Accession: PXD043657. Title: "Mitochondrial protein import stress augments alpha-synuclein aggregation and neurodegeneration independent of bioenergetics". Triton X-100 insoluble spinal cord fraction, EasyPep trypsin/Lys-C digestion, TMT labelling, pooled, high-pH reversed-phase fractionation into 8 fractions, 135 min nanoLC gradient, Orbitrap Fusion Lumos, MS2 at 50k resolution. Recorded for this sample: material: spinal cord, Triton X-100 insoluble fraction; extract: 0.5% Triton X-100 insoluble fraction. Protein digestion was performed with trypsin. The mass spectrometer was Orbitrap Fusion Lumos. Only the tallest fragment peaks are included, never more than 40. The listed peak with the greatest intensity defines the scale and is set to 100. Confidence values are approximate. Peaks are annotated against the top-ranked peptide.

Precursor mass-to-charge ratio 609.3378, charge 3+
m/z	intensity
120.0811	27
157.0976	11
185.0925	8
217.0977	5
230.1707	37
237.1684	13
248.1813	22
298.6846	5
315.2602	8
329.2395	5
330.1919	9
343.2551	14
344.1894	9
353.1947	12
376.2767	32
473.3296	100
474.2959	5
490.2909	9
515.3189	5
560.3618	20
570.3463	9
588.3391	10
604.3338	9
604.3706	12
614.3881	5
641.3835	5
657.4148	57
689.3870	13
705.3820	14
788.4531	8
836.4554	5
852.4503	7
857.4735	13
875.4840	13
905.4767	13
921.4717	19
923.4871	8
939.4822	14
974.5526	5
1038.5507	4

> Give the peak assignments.
120.0811: Imm-F, 157.0976: internal PS-28, 185.0925: internal PS, 230.1707: whole tag, 237.1684: y2^2, 315.2602: a1, 343.2551: b1, 376.2767: y1, 473.3296: y2, 490.2909: b2, 560.3618: y3, 604.3338: b3, 641.3835: b4-64, 657.4148: y4, 705.3820: b4, 788.4531: y5, 852.4503: b5, 875.4840: b6-64, 921.4717: b6-18, 939.4822: b6, 974.5526: y7, 1038.5507: b7

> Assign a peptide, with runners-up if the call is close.
  [TMT6plex]-IM[Oxidation]NTFSVMPSPK[TMT6plex] - 99%